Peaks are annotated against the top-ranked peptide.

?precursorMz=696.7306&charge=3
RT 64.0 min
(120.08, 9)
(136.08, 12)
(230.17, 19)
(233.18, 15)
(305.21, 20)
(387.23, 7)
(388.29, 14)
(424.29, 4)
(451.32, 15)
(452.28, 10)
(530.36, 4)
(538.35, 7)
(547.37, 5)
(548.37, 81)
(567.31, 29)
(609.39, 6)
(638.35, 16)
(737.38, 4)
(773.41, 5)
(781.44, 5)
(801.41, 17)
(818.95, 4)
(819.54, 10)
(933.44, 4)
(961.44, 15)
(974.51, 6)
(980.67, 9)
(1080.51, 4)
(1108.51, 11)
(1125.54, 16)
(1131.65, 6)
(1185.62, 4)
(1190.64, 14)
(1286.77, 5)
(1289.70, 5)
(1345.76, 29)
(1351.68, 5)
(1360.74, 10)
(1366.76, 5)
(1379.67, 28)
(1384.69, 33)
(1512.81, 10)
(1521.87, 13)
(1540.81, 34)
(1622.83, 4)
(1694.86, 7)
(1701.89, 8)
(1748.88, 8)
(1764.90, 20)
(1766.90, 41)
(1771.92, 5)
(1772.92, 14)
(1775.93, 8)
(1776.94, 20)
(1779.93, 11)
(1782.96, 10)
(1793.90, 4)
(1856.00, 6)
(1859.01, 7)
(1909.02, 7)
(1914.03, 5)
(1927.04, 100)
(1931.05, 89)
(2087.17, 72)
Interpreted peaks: {"451.32": "y1", "548.37": "y2", "980.67": "y3", "1521.87": "y7", "818.95": "y8^2", "452.28": "b1", "567.31": "b2", "638.35": "b3", "801.41": "b4", "961.44": "b5", "1108.51": "b6", "1540.81": "b7", "530.36": "y2-H2O", "424.29": "a1", "773.41": "a4", "933.44": "a5", "1080.51": "a6", "1512.81": "a7", "120.08": "F immonium", "136.08": "Y immonium", "305.21": "tag ion"}
Candidate peptides:
* (tmtpro)-FDAYC(cam)FK(tmtpro)PK(tmtpro), 99%
PTMs: a TMTpro tag on the N-terminus, carbamidomethylation on C5, a TMTpro tag on K7 and a TMTpro tag on K9 | Elemental formula: C80[13C]21H153N15[15N]6O23S | Calculated mass: 2087.1696 Da | Precursor error: +0.2 ppm | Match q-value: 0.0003 | Protein's organism: Rattus norvegicus | Neutral mass: 2087.170 Da

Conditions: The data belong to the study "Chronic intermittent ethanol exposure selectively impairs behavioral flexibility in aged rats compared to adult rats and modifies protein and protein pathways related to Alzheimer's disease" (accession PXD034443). The sample was sourced from Rattus norvegicus. Recorded for this sample: material: hippocampus; time: young adult (8 weeks old at start); tmt mix: ethanol gavage and water gavage rats; fraction: 18. The digestion used trypsin. Measured on Q Exactive HF.